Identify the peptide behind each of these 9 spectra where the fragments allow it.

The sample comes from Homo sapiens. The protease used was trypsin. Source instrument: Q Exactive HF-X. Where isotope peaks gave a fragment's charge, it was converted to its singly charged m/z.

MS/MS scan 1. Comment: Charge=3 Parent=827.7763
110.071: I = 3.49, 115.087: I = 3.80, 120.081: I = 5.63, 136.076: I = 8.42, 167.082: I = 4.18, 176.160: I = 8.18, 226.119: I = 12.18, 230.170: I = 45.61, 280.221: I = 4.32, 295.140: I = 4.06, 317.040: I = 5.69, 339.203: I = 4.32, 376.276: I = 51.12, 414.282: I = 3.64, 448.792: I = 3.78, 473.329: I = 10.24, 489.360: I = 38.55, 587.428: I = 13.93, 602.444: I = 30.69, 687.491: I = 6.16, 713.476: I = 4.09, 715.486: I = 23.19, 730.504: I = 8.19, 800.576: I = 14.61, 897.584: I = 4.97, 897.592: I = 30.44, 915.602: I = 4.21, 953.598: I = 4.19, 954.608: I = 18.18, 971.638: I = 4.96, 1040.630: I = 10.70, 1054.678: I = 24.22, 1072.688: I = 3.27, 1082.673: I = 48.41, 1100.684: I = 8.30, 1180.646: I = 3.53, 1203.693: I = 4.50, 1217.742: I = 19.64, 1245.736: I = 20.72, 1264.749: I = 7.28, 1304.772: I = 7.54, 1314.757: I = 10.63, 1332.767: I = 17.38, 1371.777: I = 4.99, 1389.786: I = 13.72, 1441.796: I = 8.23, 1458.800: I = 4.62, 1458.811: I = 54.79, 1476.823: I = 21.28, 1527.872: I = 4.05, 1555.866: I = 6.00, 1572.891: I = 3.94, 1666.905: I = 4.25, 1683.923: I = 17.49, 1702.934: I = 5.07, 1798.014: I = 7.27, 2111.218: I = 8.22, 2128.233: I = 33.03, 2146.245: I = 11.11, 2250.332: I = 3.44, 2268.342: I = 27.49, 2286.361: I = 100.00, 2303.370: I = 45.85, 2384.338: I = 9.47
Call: (tmt)-K(tmt)QIS(ph)GQYSGS(ph)PQLLK(tmt) (confidence 98%)
Interpreted peaks:
136.076,immonium Y
230.170,cleaved tag
339.203,int PQL
376.276,y1
414.282,y5++
448.792,y6-H3PO4++
489.360,y2
587.428,b1
602.444,y3
687.491,a2
713.476,y4-NH3
715.486,b2
730.504,y4
800.576,a3
897.592,b4-H3PO4
953.598,y7-H3PO4
954.608,b5-H3PO4
1040.630,y8-H3PO4
1082.673,b6-H3PO4
1180.646,b6
1203.693,y9-H3PO4
1245.736,b7-H3PO4
1332.767,b8-H3PO4
1389.786,b9-H3PO4

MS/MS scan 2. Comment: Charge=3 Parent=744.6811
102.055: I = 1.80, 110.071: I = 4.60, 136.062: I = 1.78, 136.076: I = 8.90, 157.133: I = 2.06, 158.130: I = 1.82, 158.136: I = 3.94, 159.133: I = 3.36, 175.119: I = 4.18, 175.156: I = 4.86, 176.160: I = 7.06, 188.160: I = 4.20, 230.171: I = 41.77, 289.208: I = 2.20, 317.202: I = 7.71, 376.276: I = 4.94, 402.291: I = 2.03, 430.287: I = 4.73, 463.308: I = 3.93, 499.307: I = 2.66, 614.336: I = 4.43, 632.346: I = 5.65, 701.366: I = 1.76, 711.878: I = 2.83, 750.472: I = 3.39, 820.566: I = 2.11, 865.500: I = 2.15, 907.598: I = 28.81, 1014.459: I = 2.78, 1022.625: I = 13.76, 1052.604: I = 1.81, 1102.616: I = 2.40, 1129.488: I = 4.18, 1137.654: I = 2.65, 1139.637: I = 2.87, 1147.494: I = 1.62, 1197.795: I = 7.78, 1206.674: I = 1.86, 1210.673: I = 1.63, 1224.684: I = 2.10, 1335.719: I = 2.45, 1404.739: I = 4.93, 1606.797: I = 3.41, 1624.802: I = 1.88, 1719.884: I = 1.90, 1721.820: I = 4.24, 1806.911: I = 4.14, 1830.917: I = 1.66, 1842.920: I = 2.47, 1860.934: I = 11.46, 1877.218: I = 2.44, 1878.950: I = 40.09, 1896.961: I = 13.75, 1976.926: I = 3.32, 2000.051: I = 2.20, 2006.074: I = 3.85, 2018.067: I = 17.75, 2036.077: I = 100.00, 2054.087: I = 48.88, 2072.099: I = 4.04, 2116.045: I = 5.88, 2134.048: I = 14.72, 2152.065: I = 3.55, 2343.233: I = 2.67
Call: (tmt)-SLS(ph)DSES(ph)DDSK(tmt)SK(tmt) (confidence 50%); else (tmt)-SLSDS(ph)ES(ph)DDSK(tmt)SK(tmt) (confidence 35%); else (tmt)-SLS(ph)DS(ph)ESDDSK(tmt)SK(tmt) (confidence 15%)
Localization is not certain.
Interpreted peaks for the first candidate:
102.055,immonium E
230.171,cleaved tag
289.208,a1
317.202,b1
376.276,y1
402.291,a2
430.287,b2
463.308,y2
499.307,b3-H3PO4
614.336,b4-H3PO4
701.366,b5-H3PO4
711.878,y9-H3PO4++
820.566,y3
907.598,y4
1022.625,y5
1137.654,y6
1206.674,y7-H3PO4
1335.719,y8-H3PO4

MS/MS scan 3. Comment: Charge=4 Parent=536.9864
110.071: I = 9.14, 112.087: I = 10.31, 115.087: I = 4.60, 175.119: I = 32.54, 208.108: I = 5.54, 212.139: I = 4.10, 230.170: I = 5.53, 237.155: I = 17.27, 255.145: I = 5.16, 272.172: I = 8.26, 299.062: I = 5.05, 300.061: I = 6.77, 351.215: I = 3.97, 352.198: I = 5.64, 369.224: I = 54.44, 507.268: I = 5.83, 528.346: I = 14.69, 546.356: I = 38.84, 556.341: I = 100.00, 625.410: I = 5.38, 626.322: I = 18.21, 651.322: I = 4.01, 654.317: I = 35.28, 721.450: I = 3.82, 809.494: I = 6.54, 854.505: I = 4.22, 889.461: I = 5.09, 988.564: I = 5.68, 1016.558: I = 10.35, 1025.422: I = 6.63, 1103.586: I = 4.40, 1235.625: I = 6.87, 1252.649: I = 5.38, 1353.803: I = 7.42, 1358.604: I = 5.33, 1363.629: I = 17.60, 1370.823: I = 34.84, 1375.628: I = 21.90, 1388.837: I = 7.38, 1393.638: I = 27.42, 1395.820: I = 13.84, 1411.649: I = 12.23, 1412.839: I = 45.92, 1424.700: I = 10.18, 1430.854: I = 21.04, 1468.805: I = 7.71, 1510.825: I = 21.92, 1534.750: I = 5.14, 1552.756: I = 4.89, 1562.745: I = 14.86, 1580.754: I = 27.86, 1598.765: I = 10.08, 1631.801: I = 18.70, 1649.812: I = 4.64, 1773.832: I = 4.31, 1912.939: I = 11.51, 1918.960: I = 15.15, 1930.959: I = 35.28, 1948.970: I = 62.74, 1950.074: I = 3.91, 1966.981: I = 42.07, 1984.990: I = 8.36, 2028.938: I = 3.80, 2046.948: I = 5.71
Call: (tmt)-SRT(ph)PSRHSC(cam)SGSS(ph)PPR (confidence 35%); else (tmt)-SRT(ph)PS(ph)RHSC(cam)SGSSPPR (confidence 20%); else (tmt)-SRT(ph)PSRHS(ph)C(cam)SGSSPPR (confidence 15%); else (tmt)-SRT(ph)PSRHSC(cam)SGS(ph)SPPR (confidence 10%); else another sequence or form (confidence 20%)
Localization is not certain.
Interpreted peaks for the first candidate:
110.071,immonium H
112.087,immonium R-NH3
175.119,y1
230.170,cleaved tag
237.155,b2++
255.145,y2-NH3
272.172,y2
351.215,y3-H2O
352.198,y3-NH3
369.224,y3
556.341,b3-H3PO4
626.322,a3
654.317,b3
1393.638,y13-H3PO4
1424.700,b11-H3PO4

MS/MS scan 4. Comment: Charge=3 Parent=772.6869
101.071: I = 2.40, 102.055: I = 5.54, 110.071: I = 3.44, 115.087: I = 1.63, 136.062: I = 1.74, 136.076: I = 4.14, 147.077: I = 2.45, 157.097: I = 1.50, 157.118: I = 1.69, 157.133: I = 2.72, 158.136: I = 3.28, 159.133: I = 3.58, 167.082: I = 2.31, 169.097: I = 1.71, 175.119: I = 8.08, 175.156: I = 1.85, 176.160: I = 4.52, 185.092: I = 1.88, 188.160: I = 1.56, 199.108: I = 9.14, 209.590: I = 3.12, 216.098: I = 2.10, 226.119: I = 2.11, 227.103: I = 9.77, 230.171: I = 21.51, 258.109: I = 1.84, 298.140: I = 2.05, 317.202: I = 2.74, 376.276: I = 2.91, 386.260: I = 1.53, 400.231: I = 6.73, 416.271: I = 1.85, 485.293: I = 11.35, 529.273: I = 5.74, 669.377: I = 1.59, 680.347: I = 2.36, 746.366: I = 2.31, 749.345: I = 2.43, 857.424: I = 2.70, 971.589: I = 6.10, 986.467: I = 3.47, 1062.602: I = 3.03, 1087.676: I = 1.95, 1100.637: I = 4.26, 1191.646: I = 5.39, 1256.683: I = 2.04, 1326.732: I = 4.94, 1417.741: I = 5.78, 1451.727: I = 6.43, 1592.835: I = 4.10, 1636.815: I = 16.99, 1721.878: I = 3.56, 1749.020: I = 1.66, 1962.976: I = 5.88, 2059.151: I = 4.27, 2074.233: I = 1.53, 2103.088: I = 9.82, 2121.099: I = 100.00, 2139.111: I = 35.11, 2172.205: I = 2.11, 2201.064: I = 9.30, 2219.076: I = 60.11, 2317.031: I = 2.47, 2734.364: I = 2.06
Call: (tmt)-SVS(ph)PSPS(ph)VLSEGRDEPQR (confidence 45%); else (tmt)-SVS(ph)PSPSVLS(ph)EGRDEPQR (confidence 35%); else another sequence or form (confidence 20%)
Localization is not certain.
Interpreted peaks for the first candidate:
101.071,immonium Q
102.055,immonium E
175.119,y1
230.171,cleaved tag
317.202,b1
400.231,y3
416.271,b2
485.293,b3-H3PO4
529.273,y4
669.377,b5-H3PO4
749.345,b5-H2O
857.424,y7
986.467,y8
1451.727,y13-H3PO4

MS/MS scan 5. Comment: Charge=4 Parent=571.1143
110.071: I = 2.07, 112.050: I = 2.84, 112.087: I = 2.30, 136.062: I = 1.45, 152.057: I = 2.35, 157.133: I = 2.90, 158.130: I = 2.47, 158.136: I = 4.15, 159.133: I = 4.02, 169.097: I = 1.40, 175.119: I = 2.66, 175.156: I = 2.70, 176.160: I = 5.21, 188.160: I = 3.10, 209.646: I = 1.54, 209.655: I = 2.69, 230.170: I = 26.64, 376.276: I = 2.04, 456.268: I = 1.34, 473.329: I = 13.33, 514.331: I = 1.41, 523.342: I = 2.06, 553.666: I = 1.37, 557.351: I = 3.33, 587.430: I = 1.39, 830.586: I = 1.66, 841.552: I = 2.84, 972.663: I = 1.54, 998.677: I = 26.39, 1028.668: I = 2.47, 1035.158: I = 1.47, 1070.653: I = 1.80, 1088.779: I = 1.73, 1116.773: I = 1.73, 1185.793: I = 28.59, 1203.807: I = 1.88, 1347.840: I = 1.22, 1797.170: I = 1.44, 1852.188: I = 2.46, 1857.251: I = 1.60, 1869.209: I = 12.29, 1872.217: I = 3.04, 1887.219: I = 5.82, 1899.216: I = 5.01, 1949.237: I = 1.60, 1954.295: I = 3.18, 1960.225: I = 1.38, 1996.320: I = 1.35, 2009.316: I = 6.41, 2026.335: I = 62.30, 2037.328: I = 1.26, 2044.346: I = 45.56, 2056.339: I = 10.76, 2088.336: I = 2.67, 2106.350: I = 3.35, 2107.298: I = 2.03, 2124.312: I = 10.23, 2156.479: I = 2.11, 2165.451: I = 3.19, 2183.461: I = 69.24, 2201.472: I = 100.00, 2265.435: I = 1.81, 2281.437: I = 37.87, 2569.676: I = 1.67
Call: (tmt)-K(tmt)ATK(tmt)S(ph)PAK(tmt)PK(tmt) (confidence 90%)
Interpreted peaks:
230.170,cleaved tag
376.276,y1
473.329,y2
587.430,b1
830.586,y3
998.677,y5
1088.779,a4
1116.773,b4
1185.793,b5-H3PO4
2281.437,precursor

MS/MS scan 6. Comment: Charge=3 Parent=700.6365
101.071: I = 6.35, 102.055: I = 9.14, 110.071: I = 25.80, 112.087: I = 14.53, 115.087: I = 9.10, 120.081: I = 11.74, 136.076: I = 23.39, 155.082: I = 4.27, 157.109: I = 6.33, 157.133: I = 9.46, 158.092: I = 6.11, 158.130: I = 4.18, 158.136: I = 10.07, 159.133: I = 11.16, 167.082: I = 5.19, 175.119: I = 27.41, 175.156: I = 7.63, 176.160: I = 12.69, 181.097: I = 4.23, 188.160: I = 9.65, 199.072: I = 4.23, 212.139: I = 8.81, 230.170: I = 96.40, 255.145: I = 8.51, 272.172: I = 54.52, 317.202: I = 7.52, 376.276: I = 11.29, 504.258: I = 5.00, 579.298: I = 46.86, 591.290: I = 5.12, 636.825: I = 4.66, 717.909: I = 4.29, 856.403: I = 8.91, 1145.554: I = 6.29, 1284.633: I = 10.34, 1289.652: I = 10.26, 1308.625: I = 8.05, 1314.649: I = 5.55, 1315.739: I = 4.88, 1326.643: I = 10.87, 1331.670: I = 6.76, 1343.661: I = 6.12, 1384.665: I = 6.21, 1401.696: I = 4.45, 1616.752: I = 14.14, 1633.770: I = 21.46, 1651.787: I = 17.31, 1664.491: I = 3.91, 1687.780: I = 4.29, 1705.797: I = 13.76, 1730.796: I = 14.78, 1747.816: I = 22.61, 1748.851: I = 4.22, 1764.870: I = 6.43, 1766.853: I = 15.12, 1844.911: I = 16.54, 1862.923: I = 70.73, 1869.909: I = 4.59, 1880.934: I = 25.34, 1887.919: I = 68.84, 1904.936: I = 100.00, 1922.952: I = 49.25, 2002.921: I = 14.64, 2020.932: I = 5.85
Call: (tmt)-SFDYNY(ph)RRSYS(ph)PR (confidence 55%); else (tmt)-SFDYNYRRS(ph)YS(ph)PR (confidence 25%); else (tmt)-SFDY(ph)NYRRSYS(ph)PR (confidence 10%)
Localization is not certain.
Interpreted peaks for the first candidate:
112.087,immonium R-NH3
120.081,immonium F
136.076,immonium Y
157.109,y1-H2O
158.092,y1-NH3
175.119,y1
230.170,cleaved tag
255.145,y2-NH3
272.172,y2
317.202,b1
504.258,y4-H3PO4
579.298,b3
591.290,y5-H3PO4
856.403,b5

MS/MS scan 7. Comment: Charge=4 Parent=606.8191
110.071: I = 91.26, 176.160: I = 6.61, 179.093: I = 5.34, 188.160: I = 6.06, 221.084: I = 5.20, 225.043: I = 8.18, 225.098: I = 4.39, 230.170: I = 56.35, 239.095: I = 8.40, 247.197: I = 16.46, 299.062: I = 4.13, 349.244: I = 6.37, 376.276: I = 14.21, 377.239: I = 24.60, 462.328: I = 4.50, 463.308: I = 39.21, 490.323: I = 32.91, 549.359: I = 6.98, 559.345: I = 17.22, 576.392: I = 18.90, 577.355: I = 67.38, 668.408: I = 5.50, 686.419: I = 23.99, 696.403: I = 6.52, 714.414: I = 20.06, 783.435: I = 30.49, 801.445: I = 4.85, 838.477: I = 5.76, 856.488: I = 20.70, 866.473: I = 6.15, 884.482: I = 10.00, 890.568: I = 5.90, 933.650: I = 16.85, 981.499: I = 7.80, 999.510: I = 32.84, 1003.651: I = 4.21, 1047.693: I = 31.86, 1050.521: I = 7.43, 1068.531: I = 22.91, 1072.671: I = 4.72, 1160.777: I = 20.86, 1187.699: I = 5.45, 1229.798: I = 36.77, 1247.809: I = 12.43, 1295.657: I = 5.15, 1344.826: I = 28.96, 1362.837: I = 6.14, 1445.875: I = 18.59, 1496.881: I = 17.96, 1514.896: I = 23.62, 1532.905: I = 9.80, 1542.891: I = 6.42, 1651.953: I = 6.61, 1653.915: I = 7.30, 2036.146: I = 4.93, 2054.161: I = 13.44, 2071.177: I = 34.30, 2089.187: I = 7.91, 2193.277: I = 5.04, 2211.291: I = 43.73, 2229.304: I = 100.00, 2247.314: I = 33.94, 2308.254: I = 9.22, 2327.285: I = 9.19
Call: (tmt)-FLSHST(ph)DS(ph)LNK(tmt)ISK(tmt) (confidence 65%); else (tmt)-FLSHS(ph)TDS(ph)LNK(tmt)ISK(tmt) (confidence 35%)
Localization is not certain.
Interpreted peaks for the first candidate:
110.071,immonium H
225.098,int SH
230.170,cleaved tag
349.244,a1
376.276,y1
377.239,b1
462.328,a2
463.308,y2
490.323,b2
549.359,a3
559.345,b3-H2O
576.392,y3
577.355,b3
686.419,a4
696.403,b4-H2O
714.414,b4
783.435,b5-H2O
801.445,b5
884.482,b6-H3PO4
933.650,y4
999.510,b7-H3PO4
1047.693,y5
1160.777,y6
1229.798,y7-H3PO4
1344.826,y8-H3PO4

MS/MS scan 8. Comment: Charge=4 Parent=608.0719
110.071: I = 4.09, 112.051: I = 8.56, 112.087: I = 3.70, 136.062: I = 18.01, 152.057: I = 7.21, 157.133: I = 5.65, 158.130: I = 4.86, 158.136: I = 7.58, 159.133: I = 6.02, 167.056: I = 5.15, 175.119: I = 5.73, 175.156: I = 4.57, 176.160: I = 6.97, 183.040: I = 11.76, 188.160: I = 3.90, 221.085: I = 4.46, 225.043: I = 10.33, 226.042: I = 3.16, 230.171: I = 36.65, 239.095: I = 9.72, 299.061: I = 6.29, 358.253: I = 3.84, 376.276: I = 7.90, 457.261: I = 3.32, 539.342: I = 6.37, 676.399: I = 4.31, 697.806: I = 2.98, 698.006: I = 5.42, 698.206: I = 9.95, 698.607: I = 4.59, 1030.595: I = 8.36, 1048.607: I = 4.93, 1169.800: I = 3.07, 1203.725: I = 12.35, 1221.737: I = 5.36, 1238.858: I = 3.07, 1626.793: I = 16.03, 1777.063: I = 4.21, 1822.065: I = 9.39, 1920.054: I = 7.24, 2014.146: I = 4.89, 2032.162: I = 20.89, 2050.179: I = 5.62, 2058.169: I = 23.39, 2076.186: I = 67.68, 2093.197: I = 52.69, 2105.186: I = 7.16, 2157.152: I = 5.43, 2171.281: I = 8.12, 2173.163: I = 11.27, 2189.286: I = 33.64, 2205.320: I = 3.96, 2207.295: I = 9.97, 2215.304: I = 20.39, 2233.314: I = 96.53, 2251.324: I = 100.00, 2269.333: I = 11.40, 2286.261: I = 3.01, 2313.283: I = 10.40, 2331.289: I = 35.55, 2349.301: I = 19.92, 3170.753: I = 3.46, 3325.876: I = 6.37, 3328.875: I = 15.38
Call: (tmt)-GTS(ph)K(tmt)TDS(ph)K(tmt)THYK(tmt) (confidence 20%); else (tmt)-GTS(ph)K(tmt)TDSK(tmt)T(ph)HYK(tmt) (confidence 20%); else (tmt)-GT(ph)SK(tmt)TDS(ph)K(tmt)THYK(tmt) (confidence 20%); else (tmt)-GT(ph)SK(tmt)TDSK(tmt)T(ph)HYK(tmt) (confidence 15%); else another sequence or form (confidence 25%)
Localization is not certain.
Interpreted peaks for the first candidate:
110.071,immonium H
230.171,cleaved tag
376.276,y1
457.261,b3-H3PO4
539.342,y2
676.399,y3
1030.595,b6-H3PO4
1203.725,y6-H3PO4
1777.063,y9-H3PO4

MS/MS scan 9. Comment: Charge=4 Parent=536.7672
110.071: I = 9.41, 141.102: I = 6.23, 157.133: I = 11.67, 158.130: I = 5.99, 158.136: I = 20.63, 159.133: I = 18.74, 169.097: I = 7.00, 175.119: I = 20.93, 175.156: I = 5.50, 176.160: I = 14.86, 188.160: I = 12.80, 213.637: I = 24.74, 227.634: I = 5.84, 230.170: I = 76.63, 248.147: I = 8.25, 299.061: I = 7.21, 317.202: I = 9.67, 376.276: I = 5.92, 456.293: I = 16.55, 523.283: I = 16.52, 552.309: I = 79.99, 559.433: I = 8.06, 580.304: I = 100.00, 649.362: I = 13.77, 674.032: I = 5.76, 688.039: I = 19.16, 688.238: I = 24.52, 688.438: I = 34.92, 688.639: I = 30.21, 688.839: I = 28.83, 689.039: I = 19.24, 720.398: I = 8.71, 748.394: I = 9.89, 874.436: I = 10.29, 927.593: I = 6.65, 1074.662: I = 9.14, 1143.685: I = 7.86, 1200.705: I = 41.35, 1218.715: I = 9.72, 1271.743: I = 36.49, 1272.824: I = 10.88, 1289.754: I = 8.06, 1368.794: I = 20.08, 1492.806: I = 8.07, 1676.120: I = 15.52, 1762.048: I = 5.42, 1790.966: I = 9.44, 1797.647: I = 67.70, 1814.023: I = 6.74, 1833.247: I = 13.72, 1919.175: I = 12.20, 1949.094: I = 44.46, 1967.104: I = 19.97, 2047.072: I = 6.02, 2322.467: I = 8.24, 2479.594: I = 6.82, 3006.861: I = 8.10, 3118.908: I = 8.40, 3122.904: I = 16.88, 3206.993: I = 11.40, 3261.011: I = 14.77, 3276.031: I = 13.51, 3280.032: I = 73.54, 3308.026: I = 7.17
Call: (tmt)-SHS(ph)GPAGS(ph)FNK(tmt)PAIR (confidence 98%)
Interpreted peaks:
110.071,immonium H
175.119,y1
227.634,b2++
230.170,cleaved tag
317.202,b1
456.293,y4
523.283,b3-H3PO4
580.304,b4-H3PO4
748.394,b6-H3PO4
927.593,y6
1074.662,y7
1143.685,y8-H3PO4
1200.705,y9-H3PO4
1271.743,y10-H3PO4
1368.794,y11-H3PO4